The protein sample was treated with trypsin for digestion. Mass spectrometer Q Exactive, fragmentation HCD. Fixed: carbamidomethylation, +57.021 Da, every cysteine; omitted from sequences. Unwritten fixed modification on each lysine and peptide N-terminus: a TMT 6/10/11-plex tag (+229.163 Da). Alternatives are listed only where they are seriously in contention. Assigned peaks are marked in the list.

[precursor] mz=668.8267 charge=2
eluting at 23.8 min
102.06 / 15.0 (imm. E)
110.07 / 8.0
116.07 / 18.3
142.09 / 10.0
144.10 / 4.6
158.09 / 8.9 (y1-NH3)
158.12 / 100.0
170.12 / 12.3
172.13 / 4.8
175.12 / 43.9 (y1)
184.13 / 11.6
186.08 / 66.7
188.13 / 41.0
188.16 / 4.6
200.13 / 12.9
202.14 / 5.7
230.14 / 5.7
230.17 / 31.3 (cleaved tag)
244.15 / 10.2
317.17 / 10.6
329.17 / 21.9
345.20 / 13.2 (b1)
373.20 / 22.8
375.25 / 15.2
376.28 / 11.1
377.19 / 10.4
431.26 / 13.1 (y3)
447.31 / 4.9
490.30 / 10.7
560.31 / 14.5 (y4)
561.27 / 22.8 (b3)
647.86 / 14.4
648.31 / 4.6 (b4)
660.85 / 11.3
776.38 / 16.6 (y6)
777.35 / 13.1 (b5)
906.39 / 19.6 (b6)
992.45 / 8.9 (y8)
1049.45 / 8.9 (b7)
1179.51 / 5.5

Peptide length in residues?
Number of residues: 9.

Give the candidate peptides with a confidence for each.
DTDSEEE(+14.02)IR (fairly confident)

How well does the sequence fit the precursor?
Since the calculated m/z is 668.8251, the error works out to +2.4 ppm.

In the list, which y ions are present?
y1, y3, y4, y6 and y8.

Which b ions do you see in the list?
b1, b3, b4, b5, b6 and b7.